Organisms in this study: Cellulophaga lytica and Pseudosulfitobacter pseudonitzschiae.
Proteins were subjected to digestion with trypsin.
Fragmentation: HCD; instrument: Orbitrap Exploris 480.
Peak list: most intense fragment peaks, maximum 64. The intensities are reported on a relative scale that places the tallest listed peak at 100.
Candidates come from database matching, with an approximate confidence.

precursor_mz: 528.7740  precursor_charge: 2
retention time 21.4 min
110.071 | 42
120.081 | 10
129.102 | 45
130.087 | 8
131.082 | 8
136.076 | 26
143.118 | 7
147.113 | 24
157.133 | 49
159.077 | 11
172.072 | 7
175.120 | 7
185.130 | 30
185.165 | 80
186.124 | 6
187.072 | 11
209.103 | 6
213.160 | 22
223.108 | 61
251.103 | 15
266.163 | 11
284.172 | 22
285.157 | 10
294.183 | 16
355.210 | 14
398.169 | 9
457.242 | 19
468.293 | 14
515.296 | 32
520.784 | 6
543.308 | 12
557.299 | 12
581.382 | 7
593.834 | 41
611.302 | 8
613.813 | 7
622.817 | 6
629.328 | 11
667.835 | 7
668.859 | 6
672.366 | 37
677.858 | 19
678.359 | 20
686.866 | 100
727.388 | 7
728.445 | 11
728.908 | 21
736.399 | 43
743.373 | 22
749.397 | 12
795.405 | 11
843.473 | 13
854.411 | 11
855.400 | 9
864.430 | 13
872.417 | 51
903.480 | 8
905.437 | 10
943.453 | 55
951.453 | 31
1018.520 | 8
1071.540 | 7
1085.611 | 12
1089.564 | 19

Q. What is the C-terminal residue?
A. Lysine [K].

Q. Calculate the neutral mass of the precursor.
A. 1055.533 Da, from (m/z − 1.00728) × 2.

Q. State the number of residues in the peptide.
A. Number of residues: 9.

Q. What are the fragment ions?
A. 147.113: y1 | 294.183: y2 | 457.242: y3 | 629.328: y5 | 743.373: y6 | 872.417: y7 | 943.453: y8 | 185.130: b2 | 129.102: y1-H2O | 130.087: y1-NH3 | 854.411: y7-H2O | 855.400: y7-NH3 | 157.133: a2 | 120.081: imm F | 136.076: imm Y

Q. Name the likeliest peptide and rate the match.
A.
1. LAENTAYFK | 0.99
Another precursor seems to contribute: IVGETGGKDFILAHK (3+, m/z 528.96): 213.160: b2 | 284.172: y2 | 355.210: y3 | 468.293: y4 | 581.382: y5 | 728.445: y6 | 843.473: y7 | 1085.611: y10